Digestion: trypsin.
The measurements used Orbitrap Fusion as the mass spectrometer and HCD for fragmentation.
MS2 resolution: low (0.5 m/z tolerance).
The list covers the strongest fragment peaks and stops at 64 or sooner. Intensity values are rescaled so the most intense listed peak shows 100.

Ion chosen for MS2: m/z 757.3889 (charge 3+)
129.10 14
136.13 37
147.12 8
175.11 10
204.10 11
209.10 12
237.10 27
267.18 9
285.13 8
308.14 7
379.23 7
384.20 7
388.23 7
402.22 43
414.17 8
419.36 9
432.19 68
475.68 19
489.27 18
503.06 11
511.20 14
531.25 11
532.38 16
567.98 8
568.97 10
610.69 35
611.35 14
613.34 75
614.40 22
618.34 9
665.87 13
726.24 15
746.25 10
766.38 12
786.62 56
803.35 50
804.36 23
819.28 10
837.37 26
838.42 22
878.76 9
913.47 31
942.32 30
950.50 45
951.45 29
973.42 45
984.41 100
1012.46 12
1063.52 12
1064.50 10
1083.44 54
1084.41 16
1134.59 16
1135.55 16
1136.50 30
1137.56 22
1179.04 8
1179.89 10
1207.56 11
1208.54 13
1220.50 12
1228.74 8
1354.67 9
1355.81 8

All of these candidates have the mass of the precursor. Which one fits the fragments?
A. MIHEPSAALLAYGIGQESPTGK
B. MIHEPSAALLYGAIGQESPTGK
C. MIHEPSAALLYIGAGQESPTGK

Option A, MIHEPSAALLAYGIGQESPTGK. Count of matched b and y ions: 22 for A, 18 for B and 17 for C.

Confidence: high, 99%
Ion assignments: 147.12 (y1), 204.10 (y2), 402.22 (y4), 489.27 (y5), 618.34 (y6), 746.25 (y7), 803.35 (y8), 973.42 (y10), 1136.50 (y11), 568.97 (y11²⁺), 1207.56 (y12), 511.20 (b4), 766.38 (b7), 837.37 (b8), 419.36 (b8²⁺), 950.50 (b9), 475.68 (b9²⁺), 1063.52 (b10), 532.38 (b10²⁺), 1134.59 (b11), 567.98 (b11²⁺), 1354.67 (b13), 129.10 (y1-H2O), 384.20 (y4-H2O), 819.28 (b8-H2O), 136.13 (immonium Y), 804.36 (y8+i), 951.45 (b9+i), 1064.50 (b10+i), 1137.56 (y11+i), 1355.81 (b13+i)